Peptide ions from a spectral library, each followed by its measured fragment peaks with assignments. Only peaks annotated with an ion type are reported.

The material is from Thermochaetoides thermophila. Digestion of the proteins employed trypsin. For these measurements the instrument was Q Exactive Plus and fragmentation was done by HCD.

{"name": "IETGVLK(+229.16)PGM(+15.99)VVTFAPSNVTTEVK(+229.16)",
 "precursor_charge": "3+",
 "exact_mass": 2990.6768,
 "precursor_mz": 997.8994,
 "peaks": [[215.138, 6, "a2"], [230.170, 29, "whole tag"], [243.133, 7, "b2"], [299.134, 9, "int. PSN"], [302.116, 15, "int. PGM(+15.99)"], [376.274, 29, "y1"], [398.202, 10, "int. PSNV"], [401.182, 19, "int. PGM(+15.99)V"], [471.347, 7, "int. LK(+229.16)"], [475.343, 19, "y2"], [500.248, 13, "int. PGM(+15.99)VV"], [601.300, 5, "int. PGM(+15.99)VVT"], [602.344, 8, "y9^2+"], [604.385, 13, "y3"], [627.437, 6, "int. GVLK(+229.16)"], [705.434, 25, "y4"], [806.480, 64, "y5"], [905.552, 12, "y6"], [942.614, 9, "a7"], [970.610, 74, "b7"], [1019.586, 11, "y7"], [1106.620, 12, "y8"], [1185.667, 6, "y9-H2O"], [1186.661, 6, "y9-H2O isotope"], [1203.675, 100, "y9"], [1274.711, 19, "y10"], [1370.784, 5, "b11"], [1421.774, 6, "y11"], [1522.828, 10, "y12"]]}
P(correct): 0.95